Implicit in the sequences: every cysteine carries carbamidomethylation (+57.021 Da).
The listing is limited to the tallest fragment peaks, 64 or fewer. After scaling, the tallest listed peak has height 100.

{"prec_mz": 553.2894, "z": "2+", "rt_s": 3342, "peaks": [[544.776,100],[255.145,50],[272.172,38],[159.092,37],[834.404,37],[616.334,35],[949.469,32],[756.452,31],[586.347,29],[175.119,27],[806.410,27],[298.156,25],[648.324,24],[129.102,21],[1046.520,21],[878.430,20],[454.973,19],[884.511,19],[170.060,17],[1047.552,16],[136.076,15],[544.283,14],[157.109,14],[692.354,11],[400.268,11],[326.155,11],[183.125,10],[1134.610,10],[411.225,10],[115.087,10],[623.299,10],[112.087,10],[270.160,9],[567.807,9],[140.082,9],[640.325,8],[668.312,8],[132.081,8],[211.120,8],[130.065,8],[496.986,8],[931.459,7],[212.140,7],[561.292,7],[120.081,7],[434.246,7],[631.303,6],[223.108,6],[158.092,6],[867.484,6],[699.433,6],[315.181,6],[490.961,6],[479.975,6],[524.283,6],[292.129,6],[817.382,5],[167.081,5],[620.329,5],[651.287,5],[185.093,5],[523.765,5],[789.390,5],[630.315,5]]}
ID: RAWFSWPR
Match probability: 99%
Close rivals: -
Intensity explained: 51%
Protein match: Epithelial sodium channel subunit delta (SCNN1D, P51172)
Protein's organism: Homo sapiens
What each peak is: immonium R-NH3 (112.087), immonium F (120.081), y1-H2O (157.109), y1-NH3 (158.092), immonium W (159.092), y1 (175.119), b2-NH3 (211.120), y2-NH3 (255.145), y2 (272.172), precursor-H2O^2+ (544.283), precursor-NH3^2+ (544.776), b4 (561.292), a5 (620.329), b5-H2O (630.315), b5-NH3 (631.303), b5 (648.324), y5 (692.354), a6 (806.410), b6-NH3 (817.382), b6 (834.404), y6 (878.430), b7 (931.459), y7 (949.469)

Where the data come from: Sampled organism(s): Homo sapiens. Cleaved with trypsin. Fragment ions were generated by HCD.